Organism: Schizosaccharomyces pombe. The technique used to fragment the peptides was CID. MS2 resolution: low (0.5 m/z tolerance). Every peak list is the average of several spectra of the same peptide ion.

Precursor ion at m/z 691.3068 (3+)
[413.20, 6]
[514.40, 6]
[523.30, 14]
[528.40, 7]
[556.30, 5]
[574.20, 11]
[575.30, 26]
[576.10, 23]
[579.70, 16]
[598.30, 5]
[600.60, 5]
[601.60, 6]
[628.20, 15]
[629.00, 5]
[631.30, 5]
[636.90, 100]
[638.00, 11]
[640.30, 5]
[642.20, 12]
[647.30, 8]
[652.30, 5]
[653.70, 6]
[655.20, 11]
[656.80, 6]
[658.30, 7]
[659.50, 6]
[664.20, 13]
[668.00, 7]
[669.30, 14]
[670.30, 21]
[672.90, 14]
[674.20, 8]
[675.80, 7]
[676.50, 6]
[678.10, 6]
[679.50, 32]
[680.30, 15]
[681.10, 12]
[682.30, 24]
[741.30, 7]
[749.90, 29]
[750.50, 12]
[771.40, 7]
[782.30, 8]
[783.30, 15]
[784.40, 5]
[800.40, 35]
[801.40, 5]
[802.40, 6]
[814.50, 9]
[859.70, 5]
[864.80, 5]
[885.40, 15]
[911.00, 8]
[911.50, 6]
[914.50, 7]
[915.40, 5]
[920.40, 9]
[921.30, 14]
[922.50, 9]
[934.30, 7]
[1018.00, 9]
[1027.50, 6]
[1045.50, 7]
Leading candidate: GGNDTEIINLC(cam)NENSM(ox)FK, probability 99%
Elemental formula: C84H134N24O33S2 | Species: Schizosaccharomyces pombe | Residues whose order the peaks leave open: G1-T5, S15-K18
Fragment ions: 528.40 -> y4, 642.20 -> y5, 771.40 -> y6, 885.40 -> y7, 1045.50 -> y8, 523.30 -> y8++, 579.70 -> y9++, 636.90 -> y10++, 749.90 -> y12++, 814.50 -> y13++, 574.20 -> b6, 800.40 -> b8, 914.50 -> b9, 556.30 -> b6-H2O, 669.30 -> b7-H2O, 670.30 -> b7-NH3, 783.30 -> b8-NH3, 784.40 -> b8-NH3 isotope, 801.40 -> b8 isotope, 915.40 -> b9 isotope